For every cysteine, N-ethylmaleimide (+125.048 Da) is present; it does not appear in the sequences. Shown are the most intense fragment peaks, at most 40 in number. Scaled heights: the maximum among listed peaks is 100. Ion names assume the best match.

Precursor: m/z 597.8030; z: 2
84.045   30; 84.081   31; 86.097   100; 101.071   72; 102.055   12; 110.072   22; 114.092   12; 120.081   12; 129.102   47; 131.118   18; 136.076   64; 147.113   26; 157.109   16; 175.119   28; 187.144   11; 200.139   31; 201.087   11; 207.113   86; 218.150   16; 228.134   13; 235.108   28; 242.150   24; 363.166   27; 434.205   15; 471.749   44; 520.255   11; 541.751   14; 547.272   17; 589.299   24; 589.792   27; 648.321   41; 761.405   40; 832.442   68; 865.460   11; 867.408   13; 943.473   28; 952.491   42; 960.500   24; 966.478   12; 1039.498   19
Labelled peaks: [(84.05, "immonium Q-NH3"), (84.08, "immonium K-NH3"), (86.10, "immonium L/I"), (101.07, "immonium Q"), (129.10, "y1-H2O"), (136.08, "immonium Y"), (147.11, "y1"), (200.14, "y2-H2O"), (207.11, "a2"), (218.15, "y2"), (235.11, "b2"), (363.17, "b3"), (434.21, "b4"), (471.75, "y9-H2O²⁺"), (547.27, "y5"), (648.32, "y6"), (761.41, "y7"), (832.44, "y8"), (943.47, "y9-NH3"), (960.50, "y9")]
Ranked matches:
1. AYQALTDDVAK (confidence 0.99)
Calculated mass: 1193.5928 Da; Error: -1.1 ppm; Explained intensity: 70%; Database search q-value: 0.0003; Organism: Drosophila melanogaster

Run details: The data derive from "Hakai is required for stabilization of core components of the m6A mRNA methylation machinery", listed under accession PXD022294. Organism(s): Drosophila melanogaster. Recorded for this sample: strain: S2R+; material: cells; genotype: control knockdown (lacZ dsRNA). Proteins were digested with trypsin. Fragmentation by HCD; spectra measured on Q Exactive Plus.